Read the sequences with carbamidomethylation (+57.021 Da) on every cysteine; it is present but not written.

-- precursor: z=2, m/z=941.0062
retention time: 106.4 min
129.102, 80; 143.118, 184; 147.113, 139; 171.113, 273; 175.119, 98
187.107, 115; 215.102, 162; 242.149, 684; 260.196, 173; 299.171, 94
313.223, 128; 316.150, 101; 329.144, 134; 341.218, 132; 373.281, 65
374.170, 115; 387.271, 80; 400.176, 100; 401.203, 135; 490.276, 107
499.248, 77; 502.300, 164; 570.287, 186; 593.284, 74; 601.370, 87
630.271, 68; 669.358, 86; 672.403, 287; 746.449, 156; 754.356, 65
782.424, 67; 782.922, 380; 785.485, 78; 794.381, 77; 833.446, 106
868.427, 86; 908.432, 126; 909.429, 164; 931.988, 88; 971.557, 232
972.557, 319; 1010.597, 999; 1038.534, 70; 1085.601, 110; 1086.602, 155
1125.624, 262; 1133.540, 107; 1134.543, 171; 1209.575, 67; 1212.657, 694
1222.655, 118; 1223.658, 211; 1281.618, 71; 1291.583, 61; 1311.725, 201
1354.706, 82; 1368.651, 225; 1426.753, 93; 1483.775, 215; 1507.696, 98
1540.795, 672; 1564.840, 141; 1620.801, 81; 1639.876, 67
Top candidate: AVAVGGDVSDPQIAVDLVR
How sure: near certain
Also possible: none close
PTMs: none; Precursor mass error: -1.3 ppm; Cleavages seen: 15 of 18; Taxon: Rhizobium johnstonii; Order not fixed by the main ion series: A1-V2, P11-Q12, L17-V18
Peaks accounted for: 143.118 -> a2 | 171.113 -> b2 | 175.119 -> y1 | 187.107 -> internal-VS | 242.149 -> b3 | 313.223 -> a4 | 329.144 -> internal-VGGD | 341.218 -> b4 | 387.271 -> y3 | 502.300 -> y4 | 570.287 -> b7 | 601.370 -> y5 | 669.358 -> b8 | 672.403 -> y6 | 785.485 -> y7 | 1010.597 -> y9 | 1125.624 -> y10 | 1212.657 -> y11 | 1311.725 -> y12 | 1426.753 -> y13 | 1483.775 -> y14 | 1540.795 -> y15 | 1639.876 -> y16
Another precursor seems to contribute: DVTPLMHNPQPFEILK (2+), giving 147.113 -> y1 | 215.102 -> b2 | 260.196 -> y2 | 316.150 -> b3 | 373.281 -> y3 | 746.449 -> y6 | 794.381 -> b7 | 908.432 -> b8 | 971.557 -> y8 | 1085.601 -> y9 | 1133.540 -> b10 | 1222.655 -> y10

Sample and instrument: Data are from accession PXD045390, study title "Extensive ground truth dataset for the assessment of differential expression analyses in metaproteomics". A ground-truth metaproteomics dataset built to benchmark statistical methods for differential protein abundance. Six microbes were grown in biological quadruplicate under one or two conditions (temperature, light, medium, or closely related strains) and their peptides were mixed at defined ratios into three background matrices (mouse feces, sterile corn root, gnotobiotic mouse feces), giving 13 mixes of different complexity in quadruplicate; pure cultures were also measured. Peptides were produced with trypsin as the protease. MS2 spectra: HCD, acquired on Orbitrap Exploris 480.